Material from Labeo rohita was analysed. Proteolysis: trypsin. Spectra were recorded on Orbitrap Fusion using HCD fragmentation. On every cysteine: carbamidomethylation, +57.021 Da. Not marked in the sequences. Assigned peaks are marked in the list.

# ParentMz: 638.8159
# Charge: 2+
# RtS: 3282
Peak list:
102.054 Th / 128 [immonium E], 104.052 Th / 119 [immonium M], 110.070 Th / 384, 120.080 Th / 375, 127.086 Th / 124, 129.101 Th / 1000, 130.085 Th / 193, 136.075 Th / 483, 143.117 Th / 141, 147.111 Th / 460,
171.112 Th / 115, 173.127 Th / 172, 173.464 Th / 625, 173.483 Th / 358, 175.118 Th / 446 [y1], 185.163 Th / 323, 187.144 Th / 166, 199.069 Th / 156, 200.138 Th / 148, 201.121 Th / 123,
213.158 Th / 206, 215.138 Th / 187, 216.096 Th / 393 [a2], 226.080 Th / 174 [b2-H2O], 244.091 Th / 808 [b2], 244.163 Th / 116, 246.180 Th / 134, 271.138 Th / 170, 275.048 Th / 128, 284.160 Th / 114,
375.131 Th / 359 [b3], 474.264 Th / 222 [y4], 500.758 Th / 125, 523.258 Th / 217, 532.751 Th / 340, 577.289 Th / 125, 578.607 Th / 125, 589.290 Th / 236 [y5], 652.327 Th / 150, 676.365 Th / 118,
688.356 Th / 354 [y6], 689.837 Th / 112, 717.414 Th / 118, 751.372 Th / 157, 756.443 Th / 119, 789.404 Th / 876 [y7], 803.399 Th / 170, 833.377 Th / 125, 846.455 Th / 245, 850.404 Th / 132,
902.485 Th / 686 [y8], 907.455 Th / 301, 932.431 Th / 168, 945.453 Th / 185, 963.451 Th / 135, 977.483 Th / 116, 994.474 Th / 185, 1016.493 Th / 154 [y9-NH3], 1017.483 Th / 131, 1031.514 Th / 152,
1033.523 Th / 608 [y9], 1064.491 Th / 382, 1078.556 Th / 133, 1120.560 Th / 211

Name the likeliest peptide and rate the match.
NEMLTVDEAVR
Probability correct: 99%

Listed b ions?
b2 and b3.